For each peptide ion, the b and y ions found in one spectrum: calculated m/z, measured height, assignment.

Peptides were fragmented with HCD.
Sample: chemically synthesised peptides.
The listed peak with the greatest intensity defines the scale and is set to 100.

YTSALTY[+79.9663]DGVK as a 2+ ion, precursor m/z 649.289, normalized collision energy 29
147.1128 9 y1
265.1183 28 b2
303.2027 12 y3
352.1503 3 b3
418.2296 6 y4
423.1874 5 b4
438.1992 11 y7²⁺
536.2715 2 b5
567.7576 1 y10²⁺
661.2593 18 y5
762.3069 70 y6
875.3911 50 y7
946.4282 27 y8
1033.4602 100 y9
1052.3972 31 b9
1134.5078 16 y10

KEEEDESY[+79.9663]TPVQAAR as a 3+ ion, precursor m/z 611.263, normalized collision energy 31
175.1190 7 y1
246.1561 5 y2
317.1932 15 y3
321.1901 35 y6²⁺
371.7140 7 y7²⁺
387.1874 2 b3
445.2518 56 y4
516.2300 3 b4
544.3202 19 y5
596.2081 5 b9²⁺
631.2570 9 b5
641.3729 100 y6
742.4206 13 y7
760.2996 17 b6
829.3351 18 b14²⁺
847.3316 12 b7
985.4503 2 y8
1090.3612 14 b8
1191.4089 12 b9

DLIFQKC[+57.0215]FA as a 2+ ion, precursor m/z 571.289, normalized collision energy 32
229.1183 100 b2
237.1234 11 y2
342.2024 25 b3
397.1540 12 y3
400.6916 6 y6²⁺
457.2336 3 y7²⁺
489.2708 3 b4
525.2490 37 y4
617.3293 2 b5
653.3076 17 y5
745.4243 1 b6
800.3760 40 y6
905.4550 11 b7
913.4600 8 y7

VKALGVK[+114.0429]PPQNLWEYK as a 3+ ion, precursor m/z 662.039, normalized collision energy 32
147.1128 15 y1
228.1707 15 b2
299.2078 10 b3
310.1761 20 y2
405.7634 3 b7²⁺
412.2918 4 b4
439.2187 6 y3
469.3133 11 b5
539.2719 11 y8²⁺
568.3817 10 b6
587.7982 44 y9²⁺
625.2980 12 y4
708.8671 10 y10²⁺
738.3821 7 y5
810.5196 12 b7
852.4250 15 y6
878.9727 3 y14²⁺
980.4836 7 y7
1077.5364 30 y8
1174.5891 100 y9
1416.7271 4 y10

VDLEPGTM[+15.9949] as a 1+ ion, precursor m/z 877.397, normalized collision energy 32
166.0532 7 y1
215.1026 3 b2
267.1009 10 y2
324.1224 6 y3
328.1867 4 b3
421.1751 100 y4
457.2293 1 b4

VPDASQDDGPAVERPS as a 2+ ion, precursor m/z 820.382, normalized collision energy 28
197.1284 11 b2
203.1026 13 y2
312.1554 19 b3
359.2037 18 y3
383.1925 24 b4
470.2245 11 b5
488.2463 33 y4
587.3148 20 y5
598.2831 6 b6
713.3101 13 b7
719.3339 11 b14²⁺
755.4046 26 y7
770.8474 100 y15²⁺
812.4261 81 y8
828.3370 23 b8
927.4531 30 y9
1042.4800 33 y10
1053.4484 8 b11
1152.5167 9 b12
1170.5386 20 y11
1257.5706 37 y12
1328.6077 15 y13
1443.6346 16 y14

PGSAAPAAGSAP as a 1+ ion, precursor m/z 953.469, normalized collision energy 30
187.1077 15 y2
313.1506 24 b4
384.1878 100 b5
481.2405 15 b6
552.2776 21 b7
570.2882 84 y7
641.3253 14 y8
767.3682 50 b10

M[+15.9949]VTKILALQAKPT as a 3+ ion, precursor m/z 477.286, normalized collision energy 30
120.0655 2 y1
217.1183 100 y2
247.1111 16 b2
272.6581 8 y5²⁺
295.1725 2 b5²⁺
329.2001 19 y6²⁺
345.2133 20 y3
348.1588 9 b3
351.7146 6 b6²⁺
364.7187 6 y7²⁺
387.2331 11 b7²⁺
416.2504 42 y4
421.2607 3 y8²⁺
443.7751 3 b8²⁺
476.2537 8 b4
507.8044 1 b9²⁺
541.8502 2 y10²⁺
544.3090 46 y5
589.3378 24 b5
592.3741 7 y11²⁺
641.9083 2 y12²⁺
657.3930 22 y6
702.4219 11 b6
728.4301 14 y7
773.4590 33 b7
841.5142 5 y8
886.5430 5 b8
954.5983 3 y9

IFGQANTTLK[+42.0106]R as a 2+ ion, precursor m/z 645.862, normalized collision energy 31
175.1190 11 y1
261.1598 25 b2
318.1812 6 b3
345.2245 9 y2
446.2398 4 b4
458.3085 10 y3
487.2749 2 y8²⁺
515.7856 2 y9²⁺
517.2769 2 b5
559.3562 20 y4
589.3198 8 y10²⁺
660.4039 23 y5
774.4468 48 y6
845.4839 68 y7
973.5425 11 y8
1030.5640 100 y9
1177.6324 13 y10